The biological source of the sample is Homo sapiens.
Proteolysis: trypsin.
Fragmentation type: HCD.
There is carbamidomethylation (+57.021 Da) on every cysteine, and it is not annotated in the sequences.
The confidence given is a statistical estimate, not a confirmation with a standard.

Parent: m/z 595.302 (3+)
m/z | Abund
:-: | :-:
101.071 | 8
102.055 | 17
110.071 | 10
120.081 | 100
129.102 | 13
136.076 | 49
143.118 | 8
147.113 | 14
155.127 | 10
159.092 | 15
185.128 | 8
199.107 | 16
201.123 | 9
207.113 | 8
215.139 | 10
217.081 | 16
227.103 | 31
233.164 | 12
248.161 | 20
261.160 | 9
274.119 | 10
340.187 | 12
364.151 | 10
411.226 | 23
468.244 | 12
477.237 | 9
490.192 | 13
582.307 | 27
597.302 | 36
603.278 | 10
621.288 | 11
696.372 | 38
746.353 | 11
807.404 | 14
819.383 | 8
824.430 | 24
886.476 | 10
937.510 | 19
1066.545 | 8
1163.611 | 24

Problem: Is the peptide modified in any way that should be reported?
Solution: Negative.

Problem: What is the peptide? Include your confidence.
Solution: GSFSEIPELQVWYTK (99%)

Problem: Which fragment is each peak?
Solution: [(101.071, "imm. Q"), (102.055, "imm. E"), (120.081, "imm. F"), (129.102, "y1-H2O"), (136.076, "imm. Y"), (147.113, "y1"), (159.092, "imm. W"), (199.107, "internal PE-CO"), (217.081, "internal SE"), (227.103, "internal PE"), (248.161, "y2"), (274.119, "b3-H2O"), (340.187, "internal EIP"), (364.151, "internal FSE"), (411.226, "y3"), (468.244, "internal PELQ"), (477.237, "internal FSEI"), (490.192, "b5-H2O"), (582.307, "y9(2+)"), (597.302, "y4"), (603.278, "b6-H2O"), (621.288, "b6"), (696.372, "y5"), (807.404, "y6-NH3"), (824.430, "y6"), (937.510, "y7"), (1163.611, "y9")]

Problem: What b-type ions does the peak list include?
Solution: b6.

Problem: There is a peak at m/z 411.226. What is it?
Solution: m/z 411.226 is y3: the last 3 residues (YTK), charge 1+.